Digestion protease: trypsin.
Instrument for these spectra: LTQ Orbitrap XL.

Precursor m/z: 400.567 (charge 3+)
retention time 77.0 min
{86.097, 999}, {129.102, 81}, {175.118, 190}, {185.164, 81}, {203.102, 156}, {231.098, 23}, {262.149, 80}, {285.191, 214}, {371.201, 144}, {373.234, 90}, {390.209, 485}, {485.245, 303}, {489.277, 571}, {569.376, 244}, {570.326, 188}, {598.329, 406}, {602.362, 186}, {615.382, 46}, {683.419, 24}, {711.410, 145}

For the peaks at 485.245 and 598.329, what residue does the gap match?
Measured gap 113.084 versus residue mass 113.084: a match to leucine or isoleucine (L/I).

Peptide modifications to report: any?
Yes, record deamidation on N3.

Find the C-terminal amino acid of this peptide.
That is arginine (R).

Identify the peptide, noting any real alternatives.
1. RVN(deam)GGLLVQSR: 98%

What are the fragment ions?
86.097: imm. L/I | 489.277: y4+ | 390.209: y3+ | 598.329: b6+ | 485.245: b5+ | 175.118: y1+ | 602.362: y5+ | 711.410: b7+ | 371.201: b3+ | 262.149: y2+ | 683.419: a7+

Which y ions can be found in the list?
y1, y2, y3, y4 and y5.

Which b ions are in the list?
b3, b5, b6 and b7.

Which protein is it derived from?
Bifunctional purine biosynthesis protein PurH (purH, Q88DK3), residues 387 to 397.